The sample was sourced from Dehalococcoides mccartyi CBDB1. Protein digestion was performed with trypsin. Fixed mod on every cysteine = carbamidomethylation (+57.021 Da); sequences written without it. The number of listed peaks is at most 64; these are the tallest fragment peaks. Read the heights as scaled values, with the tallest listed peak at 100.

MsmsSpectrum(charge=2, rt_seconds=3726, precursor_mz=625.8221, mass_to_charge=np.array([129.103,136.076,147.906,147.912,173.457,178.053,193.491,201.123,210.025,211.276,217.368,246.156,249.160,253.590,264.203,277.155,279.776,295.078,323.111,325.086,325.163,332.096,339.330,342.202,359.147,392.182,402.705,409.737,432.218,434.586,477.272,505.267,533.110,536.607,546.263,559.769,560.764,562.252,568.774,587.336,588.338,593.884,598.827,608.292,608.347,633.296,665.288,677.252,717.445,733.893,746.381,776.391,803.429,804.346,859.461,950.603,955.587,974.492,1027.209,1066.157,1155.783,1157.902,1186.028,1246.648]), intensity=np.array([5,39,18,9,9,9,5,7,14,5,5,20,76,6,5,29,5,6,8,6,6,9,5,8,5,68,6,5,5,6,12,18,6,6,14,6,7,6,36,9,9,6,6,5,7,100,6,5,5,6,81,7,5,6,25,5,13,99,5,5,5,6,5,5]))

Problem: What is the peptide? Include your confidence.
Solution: YLDLISNADAR
Match probability: 99%

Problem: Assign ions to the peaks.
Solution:
m/z 633.30: y6
m/z 974.49: y9
m/z 746.38: y7
m/z 249.16: a2
m/z 392.18: b3
m/z 136.08: Y immonium
m/z 277.16: b2
m/z 859.46: y8
m/z 246.16: y2
m/z 505.27: b4
m/z 546.26: y5
m/z 477.27: a4
m/z 342.20: int. LDL
m/z 201.12: int. IS
m/z 432.22: y4

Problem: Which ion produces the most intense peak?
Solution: What appears at m/z 633.296 is y6, namely the last 6 residues (SNADAR), charge 1+.

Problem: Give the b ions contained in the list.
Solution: b2, b3 and b4.

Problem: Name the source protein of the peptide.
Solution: Lysine--tRNA ligase (lysS, Q3ZWX9), residues 158 to 168.

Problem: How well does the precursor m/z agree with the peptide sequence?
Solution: The mass error is -0.5 ppm, as the calculated m/z is 625.8224.